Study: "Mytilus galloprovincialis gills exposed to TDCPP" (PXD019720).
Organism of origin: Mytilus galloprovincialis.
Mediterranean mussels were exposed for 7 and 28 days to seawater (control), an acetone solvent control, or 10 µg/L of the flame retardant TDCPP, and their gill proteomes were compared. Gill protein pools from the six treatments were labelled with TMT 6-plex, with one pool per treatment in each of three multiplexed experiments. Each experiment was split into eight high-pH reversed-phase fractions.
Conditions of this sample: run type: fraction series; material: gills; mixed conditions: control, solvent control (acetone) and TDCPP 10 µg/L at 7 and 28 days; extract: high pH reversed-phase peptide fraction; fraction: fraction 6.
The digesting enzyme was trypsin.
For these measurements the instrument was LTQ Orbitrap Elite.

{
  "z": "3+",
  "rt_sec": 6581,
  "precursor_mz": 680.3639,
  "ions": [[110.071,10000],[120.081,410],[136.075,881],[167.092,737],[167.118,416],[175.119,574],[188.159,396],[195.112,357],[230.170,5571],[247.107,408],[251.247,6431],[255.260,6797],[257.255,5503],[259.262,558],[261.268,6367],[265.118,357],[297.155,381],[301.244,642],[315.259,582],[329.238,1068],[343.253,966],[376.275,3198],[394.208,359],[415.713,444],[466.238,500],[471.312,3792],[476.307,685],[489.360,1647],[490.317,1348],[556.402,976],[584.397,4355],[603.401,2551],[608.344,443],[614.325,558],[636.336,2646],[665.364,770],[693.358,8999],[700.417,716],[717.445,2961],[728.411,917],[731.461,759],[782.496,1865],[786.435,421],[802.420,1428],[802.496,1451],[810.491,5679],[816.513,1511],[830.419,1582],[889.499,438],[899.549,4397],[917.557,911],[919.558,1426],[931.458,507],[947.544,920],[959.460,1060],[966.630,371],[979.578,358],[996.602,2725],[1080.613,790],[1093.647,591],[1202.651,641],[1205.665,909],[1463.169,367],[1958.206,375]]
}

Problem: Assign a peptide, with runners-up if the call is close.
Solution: (+229.16)-VFC(+57.02)GHEYTVNNLK(+229.16)
Certainty: very high

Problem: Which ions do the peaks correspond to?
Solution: 110.071 -> imm(H), 693.358 -> b(4), 230.170 -> intact tag, 899.549 -> y(6)-H2O, 376.275 -> y(1), 717.445 -> y(4), 636.336 -> b(3), 603.401 -> y(3), 489.360 -> y(2), 830.419 -> b(5), 816.513 -> y(5), 802.420 -> a(5), 329.238 -> b(1), 959.460 -> b(6), 917.557 -> y(6), 136.075 -> imm(Y), 665.364 -> a(4), 700.417 -> y(4)-NH3, 476.307 -> b(2), 301.244 -> a(1), 931.458 -> a(6), 415.713 -> b(5)++, 608.344 -> a(3), 120.081 -> imm(F), 247.107 -> YT-H2O internal, 265.118 -> YT internal

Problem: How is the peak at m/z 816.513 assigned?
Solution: m/z 816.513 = y(5); the last 5 residues (VNNLK), charge 1+.

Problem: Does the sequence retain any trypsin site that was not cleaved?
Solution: Zero.

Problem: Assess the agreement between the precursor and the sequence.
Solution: Computed m/z 680.3643, giving -0.6 ppm error.